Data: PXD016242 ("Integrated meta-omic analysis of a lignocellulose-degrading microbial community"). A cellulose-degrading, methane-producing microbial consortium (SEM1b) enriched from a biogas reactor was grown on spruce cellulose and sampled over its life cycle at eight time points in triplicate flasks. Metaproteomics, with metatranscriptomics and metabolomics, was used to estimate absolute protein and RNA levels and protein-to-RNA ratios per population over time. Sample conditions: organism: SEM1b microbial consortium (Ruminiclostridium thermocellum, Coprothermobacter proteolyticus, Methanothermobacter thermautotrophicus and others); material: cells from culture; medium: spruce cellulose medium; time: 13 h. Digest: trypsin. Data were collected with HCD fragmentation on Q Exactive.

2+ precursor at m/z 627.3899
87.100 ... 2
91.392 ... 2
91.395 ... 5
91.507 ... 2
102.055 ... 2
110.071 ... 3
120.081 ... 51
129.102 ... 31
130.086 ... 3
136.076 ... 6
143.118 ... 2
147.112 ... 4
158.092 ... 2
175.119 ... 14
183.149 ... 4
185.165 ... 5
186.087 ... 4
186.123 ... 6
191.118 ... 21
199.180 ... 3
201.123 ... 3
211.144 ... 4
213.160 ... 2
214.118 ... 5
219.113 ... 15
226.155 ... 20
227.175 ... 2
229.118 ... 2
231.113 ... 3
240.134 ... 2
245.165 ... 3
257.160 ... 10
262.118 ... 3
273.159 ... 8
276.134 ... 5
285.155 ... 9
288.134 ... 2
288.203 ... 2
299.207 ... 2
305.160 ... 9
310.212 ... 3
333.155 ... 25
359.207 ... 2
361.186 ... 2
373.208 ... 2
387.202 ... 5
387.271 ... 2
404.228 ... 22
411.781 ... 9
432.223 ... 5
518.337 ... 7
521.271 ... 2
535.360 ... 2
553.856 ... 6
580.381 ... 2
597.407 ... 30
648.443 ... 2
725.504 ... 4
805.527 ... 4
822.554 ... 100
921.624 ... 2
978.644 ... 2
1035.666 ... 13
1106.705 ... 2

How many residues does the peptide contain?
12 amino acid residues.

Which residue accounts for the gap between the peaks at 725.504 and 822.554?
Gap of 97.050 observed, consistent with residue mass 97.053 for proline (P).

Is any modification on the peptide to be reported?
No modification to report.

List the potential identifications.
FAGGVPKPIVLR (confidence 99%)

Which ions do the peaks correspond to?
175.119 [y1]; 288.203 [y2]; 387.271 [y3]; 597.407 [y5]; 725.504 [y6]; 822.554 [y7]; 411.781 [y7++]; 921.624 [y8]; 978.644 [y9]; 1035.666 [y10]; 518.337 [y10++]; 1106.705 [y11]; 553.856 [y11++]; 219.113 [b2]; 276.134 [b3]; 333.155 [b4]; 432.223 [b5]; 158.092 [y1-NH3]; 580.381 [y5-NH3]; 805.527 [y7-NH3]; 191.118 [a2]; 305.160 [a4]; 404.228 [a5]; 183.149 [internal-PI-CO]; 185.165 [internal-IV-CO]; 186.087 [internal-AGG]; 211.144 [internal-PI]; 213.160 [internal-IV]; 214.118 [internal-GGV]; 226.155 [internal-PK]; 285.155 [internal-AGGV]; 310.212 [internal-PIV]; 535.360 [internal-PKPIV]; 648.443 [internal-PKPIVL]; 120.081 [imm F]

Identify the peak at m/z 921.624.
Assignment for m/z 921.624: y8, i.e. the last 8 residues (VPKPIVLR), charge 1+.

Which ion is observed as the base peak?
m/z 822.554 = y7; the last 7 residues (PKPIVLR), charge 1+.

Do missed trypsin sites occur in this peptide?
None.